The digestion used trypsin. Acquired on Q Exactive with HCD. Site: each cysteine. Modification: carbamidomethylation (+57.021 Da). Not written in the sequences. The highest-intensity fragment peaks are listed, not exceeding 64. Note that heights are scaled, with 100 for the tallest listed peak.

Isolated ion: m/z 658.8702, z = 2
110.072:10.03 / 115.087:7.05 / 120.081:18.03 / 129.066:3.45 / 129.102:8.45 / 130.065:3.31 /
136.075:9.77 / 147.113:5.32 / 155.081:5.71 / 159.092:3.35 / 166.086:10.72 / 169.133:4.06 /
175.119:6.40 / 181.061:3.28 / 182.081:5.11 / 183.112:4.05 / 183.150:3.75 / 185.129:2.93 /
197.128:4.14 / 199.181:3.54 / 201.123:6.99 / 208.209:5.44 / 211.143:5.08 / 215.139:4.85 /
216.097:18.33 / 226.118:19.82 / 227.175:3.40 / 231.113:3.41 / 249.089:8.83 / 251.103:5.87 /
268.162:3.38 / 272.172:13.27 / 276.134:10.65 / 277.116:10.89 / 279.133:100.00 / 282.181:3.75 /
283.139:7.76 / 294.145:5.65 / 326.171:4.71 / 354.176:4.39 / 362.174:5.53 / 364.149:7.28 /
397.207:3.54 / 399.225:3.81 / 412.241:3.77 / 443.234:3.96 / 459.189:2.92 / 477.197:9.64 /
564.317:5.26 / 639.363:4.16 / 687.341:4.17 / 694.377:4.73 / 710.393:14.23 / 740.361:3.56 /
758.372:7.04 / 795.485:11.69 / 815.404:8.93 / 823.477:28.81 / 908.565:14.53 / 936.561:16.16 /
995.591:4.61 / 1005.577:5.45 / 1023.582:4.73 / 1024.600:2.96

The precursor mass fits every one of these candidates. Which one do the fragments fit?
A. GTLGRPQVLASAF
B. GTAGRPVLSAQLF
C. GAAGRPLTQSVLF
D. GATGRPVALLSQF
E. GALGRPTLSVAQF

D (GATGRPVALLSQF). The counts of b and y ions that match are 2 for A, 3 for B, 3 for C, 9 for D and 4 for E.

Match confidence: 0.99
Fragment ions:
y1: 166.09
y2: 294.15
b2: 129.07
b5: 443.23
b7: 639.36
b8: 710.39
b9: 823.48
b9(2+): 412.24
b10: 936.56
y2-H2O: 276.13
y2-NH3: 277.12
y3-NH3: 364.15
b11-H2O: 1005.58
a9: 795.49
a10: 908.57
F immonium: 120.08